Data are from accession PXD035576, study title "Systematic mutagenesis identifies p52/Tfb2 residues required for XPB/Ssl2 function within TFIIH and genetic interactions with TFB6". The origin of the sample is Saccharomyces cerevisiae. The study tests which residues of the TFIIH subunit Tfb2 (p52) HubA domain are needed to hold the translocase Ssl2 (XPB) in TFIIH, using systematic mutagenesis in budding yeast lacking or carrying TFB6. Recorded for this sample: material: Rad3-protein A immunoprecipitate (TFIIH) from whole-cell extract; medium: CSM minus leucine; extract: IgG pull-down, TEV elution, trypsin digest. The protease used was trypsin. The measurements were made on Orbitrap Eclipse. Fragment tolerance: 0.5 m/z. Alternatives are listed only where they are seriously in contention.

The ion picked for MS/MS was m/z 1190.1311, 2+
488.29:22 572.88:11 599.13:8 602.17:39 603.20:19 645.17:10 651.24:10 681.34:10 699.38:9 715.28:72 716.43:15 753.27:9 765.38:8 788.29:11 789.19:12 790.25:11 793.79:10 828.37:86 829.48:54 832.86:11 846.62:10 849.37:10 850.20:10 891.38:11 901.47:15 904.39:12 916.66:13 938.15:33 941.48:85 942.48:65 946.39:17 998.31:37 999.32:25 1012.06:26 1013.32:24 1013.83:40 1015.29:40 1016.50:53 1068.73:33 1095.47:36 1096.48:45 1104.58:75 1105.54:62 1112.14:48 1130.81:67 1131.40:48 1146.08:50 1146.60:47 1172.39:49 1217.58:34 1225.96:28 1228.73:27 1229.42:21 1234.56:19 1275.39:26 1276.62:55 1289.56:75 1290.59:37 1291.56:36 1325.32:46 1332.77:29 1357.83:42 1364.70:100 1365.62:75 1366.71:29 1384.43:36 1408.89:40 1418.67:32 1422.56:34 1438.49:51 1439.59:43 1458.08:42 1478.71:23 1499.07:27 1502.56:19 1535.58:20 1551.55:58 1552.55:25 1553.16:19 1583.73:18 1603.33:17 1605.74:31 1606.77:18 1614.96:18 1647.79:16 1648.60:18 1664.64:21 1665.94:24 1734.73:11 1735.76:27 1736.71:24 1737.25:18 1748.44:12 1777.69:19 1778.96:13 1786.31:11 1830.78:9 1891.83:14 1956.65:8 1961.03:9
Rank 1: NSSNEIEQIFLYLLLNDVVR
Match probability: 99%
PTMs: none
Intensity explained: 42%
Organism: Saccharomyces cerevisiae
Precursor neutral mass: 2378.248 Da
Residues whose order the peaks leave open: N1-I6, Q8-I9, D17-R20
Ion assignments: 488.29 (y4), 602.17 (y5), 603.20 (y5 iso1), 645.17 (b6), 715.28 (y6), 716.43 (y6 iso1), 828.37 (y7), 829.48 (y7 iso1), 941.48 (y8), 942.48 (y8 iso1), 998.31 (b9-17), 999.32 (b9-17 iso1), 1015.29 (b9), 1104.58 (y9), 1105.54 (y9 iso1), 1217.58 (y10), 1275.39 (b11), 1364.70 (y11), 1365.62 (y11 iso1), 1438.49 (b12), 1439.59 (b12 iso1), 1551.55 (b13), 1552.55 (b13 iso1), 1605.74 (y13), 1606.77 (y13 iso1), 1647.79 (b14-17), 1648.60 (b14-17 iso1), 1664.64 (b14), 1734.73 (y14), 1777.69 (b15), 1891.83 (b16)